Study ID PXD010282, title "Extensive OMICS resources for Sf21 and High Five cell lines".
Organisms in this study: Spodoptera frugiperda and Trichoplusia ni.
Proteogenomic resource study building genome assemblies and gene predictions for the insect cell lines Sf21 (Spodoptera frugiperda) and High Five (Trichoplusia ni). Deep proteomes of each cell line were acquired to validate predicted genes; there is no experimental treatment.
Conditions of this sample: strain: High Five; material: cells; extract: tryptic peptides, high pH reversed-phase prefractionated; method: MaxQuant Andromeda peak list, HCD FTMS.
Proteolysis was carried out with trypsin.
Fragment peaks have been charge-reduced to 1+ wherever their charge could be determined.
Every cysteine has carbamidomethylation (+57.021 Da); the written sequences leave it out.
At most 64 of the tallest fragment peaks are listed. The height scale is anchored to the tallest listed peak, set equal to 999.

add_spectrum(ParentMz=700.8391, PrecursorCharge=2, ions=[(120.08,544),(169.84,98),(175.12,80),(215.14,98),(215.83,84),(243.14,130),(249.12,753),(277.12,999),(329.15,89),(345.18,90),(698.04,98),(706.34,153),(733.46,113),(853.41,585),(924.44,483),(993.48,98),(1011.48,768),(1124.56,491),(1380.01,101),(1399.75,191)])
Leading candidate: FELSAFTDQQSK, 90%
Modifications: none; Chemical formula: C62H93N15O22; Monoisotopic mass: 1399.6620 Da; Intensity explained: 83%; Cleavages seen: 5 of 11; Protein: Uncharacterized protein LOC113492339 isoform X1 (LOC113492339, A0A7E5VBF2); Residues: 182-193; Taxon: Trichoplusia ni; Observed mass: 1399.664 Da; Order taken from the database: F1-E2, T7-K12
Interpreted peaks: {"706.34": "y6", "853.41": "y7", "924.44": "y8", "1011.48": "y9", "1124.56": "y10", "277.12": "b2", "249.12": "a2", "215.14": "EL-CO internal", "243.14": "EL internal", "120.08": "imm. F"}